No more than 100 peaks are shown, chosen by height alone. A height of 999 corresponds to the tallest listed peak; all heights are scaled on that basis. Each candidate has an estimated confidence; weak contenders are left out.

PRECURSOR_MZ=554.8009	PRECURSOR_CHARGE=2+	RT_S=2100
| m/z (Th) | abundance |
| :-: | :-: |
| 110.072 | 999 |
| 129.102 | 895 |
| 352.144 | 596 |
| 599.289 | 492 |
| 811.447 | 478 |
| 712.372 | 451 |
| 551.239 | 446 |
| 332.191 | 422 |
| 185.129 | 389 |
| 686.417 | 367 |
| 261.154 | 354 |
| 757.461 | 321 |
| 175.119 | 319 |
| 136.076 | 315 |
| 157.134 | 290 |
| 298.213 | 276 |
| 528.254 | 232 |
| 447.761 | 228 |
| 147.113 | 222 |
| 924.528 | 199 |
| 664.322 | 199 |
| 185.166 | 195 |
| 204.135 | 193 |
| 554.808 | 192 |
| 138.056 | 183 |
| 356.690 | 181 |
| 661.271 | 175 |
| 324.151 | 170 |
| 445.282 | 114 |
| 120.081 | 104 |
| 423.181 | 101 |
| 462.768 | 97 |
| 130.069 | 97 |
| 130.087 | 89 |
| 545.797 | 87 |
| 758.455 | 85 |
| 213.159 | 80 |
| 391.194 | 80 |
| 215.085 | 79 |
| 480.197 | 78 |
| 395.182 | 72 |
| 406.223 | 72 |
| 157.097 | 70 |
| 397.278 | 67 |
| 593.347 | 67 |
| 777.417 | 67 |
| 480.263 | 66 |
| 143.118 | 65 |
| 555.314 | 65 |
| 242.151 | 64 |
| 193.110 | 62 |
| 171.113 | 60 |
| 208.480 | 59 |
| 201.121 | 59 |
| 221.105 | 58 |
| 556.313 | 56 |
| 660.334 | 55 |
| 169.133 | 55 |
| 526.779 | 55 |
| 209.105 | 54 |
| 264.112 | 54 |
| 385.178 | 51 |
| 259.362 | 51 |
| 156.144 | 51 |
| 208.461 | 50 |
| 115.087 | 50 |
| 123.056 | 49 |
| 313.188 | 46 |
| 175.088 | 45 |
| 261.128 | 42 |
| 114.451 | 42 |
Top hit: [Delta:H(2)C(2)]-MGHAGAIIAGGK, probable
Monoisotopic mass: 1107.5859 Da
Backbone bonds with an ion: 10 of 11
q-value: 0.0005
Protein's organism: Homo sapiens
Measured neutral mass: 1107.587 Da
Order not shown by the fragments: M1-G2
Assignments:
147.113 y1
204.135 y2
261.154 y3
332.191 y4
445.282 y5
686.417 y8
757.461 y9
447.761 y10^2
215.085 b2
352.144 b3
423.181 b4
480.197 b5
551.239 b6
664.322 b7
777.417 b8
129.102 y1-H2O
130.087 y1-NH3
130.069 a1
324.151 a3
545.797 precursor-H2O^2
157.134 AI-CO internal
185.129 AI internal
209.105 HA internal
242.151 GAI internal
298.213 AII internal
313.188 AGAI internal
110.072 immonium H

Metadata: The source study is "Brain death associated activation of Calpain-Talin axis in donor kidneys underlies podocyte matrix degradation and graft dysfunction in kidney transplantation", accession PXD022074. Species of origin: Homo sapiens. The study asks whether proteolytic degradation of podocyte cytoskeletal proteins in kidneys donated after brain death relates to post-transplant graft dysfunction. Pooled donor kidney biopsies from suboptimal and good outcome groups were separated by SDS-PAGE, and gel lanes were cut into slices for protein topography and migration analysis (PROTOMAP). Each pool was run in two aliquot lanes. Conditions of this sample: run type: fraction series; material: kidney cortex biopsy, pooled; fraction: gel slice 17. Digestion was done with trypsin. The instrument used was Q Exactive HF.